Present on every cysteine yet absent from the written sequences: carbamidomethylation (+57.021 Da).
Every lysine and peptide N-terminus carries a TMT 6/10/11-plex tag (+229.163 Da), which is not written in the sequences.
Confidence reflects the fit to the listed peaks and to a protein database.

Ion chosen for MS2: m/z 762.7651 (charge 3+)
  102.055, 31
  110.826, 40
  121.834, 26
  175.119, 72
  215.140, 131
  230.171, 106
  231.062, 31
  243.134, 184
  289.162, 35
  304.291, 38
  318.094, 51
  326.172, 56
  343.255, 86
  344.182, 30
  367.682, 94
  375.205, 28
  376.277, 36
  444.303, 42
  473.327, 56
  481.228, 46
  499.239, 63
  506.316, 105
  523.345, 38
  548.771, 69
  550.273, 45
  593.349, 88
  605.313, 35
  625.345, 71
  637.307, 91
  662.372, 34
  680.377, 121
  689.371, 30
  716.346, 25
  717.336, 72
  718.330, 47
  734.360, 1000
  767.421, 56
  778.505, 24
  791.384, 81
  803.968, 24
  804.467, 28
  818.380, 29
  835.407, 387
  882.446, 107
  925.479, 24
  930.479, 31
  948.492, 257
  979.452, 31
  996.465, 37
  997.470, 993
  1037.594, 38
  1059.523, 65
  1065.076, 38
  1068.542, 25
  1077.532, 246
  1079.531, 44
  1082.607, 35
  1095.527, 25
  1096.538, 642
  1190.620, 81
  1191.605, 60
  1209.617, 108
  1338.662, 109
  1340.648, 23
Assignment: TSFDKPDQMAALFK
Chance of being right: 90%
Modifications: only the fixed ones
Molecular formula: C96[13C]12H171N20[15N]3O28S
Theoretical neutral mass: 2285.2698 Da
Mass error: +1.6 ppm
Intensity explained: 9%
Bonds covered: 7 of 13
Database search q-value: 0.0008
Taxon: Rattus norvegicus
Fragment assignments: 230.17 -> cleaved tag, 376.28 -> y1, 506.32 -> y2-NH3, 523.35 -> y2, 625.35 -> b7²⁺, 680.38 -> b8-H2O²⁺, 689.37 -> b8²⁺, 778.51 -> y5, 803.97 -> y10²⁺, 804.47 -> y10²⁺ M+1, 1037.59 -> b5

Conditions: The sample was taken from Rattus norvegicus. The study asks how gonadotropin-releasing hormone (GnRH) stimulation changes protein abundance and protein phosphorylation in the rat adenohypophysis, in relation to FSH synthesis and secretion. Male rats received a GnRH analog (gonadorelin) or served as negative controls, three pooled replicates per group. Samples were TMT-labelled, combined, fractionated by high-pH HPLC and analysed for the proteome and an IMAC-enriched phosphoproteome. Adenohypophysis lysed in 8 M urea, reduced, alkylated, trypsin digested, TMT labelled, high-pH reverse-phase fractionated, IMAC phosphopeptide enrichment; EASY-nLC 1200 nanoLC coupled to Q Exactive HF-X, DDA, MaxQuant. Experimental condition: material: adenohypophysis; multiplexed conditions: negative control and GnRH (gonadorelin) treated. Protease: trypsin. The experiment used HCD for fragmentation.